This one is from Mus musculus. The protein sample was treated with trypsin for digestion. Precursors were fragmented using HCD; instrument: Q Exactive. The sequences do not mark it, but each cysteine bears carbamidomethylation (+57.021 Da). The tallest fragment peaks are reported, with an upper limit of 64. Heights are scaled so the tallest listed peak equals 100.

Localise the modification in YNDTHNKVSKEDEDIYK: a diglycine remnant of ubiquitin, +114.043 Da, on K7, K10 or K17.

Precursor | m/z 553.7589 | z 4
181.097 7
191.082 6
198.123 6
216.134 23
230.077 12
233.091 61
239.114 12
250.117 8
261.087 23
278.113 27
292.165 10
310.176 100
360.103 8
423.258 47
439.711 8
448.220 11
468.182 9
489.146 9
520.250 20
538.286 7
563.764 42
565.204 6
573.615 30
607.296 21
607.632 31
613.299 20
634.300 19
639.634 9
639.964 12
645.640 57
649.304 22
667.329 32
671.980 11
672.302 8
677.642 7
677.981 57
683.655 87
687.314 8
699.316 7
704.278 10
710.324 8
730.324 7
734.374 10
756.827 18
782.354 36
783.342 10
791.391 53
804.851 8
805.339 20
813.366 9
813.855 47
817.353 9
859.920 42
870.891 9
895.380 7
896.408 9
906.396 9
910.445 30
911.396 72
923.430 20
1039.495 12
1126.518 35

y8²⁺ at 520.250, y9²⁺ at 563.764 and y9 at 1126.518: consistent with K7, not with K10. y2 at 310.176, y3 at 423.258 and y7 at 911.396 will fit K7 but will not fit K17. Modified at K7: YNDTHNK(+114.04)VSKEDEDIYK.

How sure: secure
Ion assignments:
int SK-H2O: 198.123
int SK: 216.134
int ND: 230.077
int TH: 239.114
a2: 250.117
b2-NH3: 261.087
b2: 278.113
y2-H2O: 292.165
y2: 310.176
int DED: 360.103
y3: 423.258
int NDTH: 468.182
int EDED: 489.146
y8²⁺: 520.250
y4: 538.286
y9²⁺: 563.764
y13³⁺: 573.615
y14³⁺: 607.296
y14³⁺ iso1: 607.632
y10²⁺: 613.299
y15³⁺: 645.640
y5: 667.329
y16³⁺: 683.655
y11²⁺: 734.374
y6: 782.354
y12²⁺: 791.391
y13²⁺: 859.920
b14²⁺: 895.380
y14²⁺: 910.445
y7: 911.396
y8: 1039.495
y9: 1126.518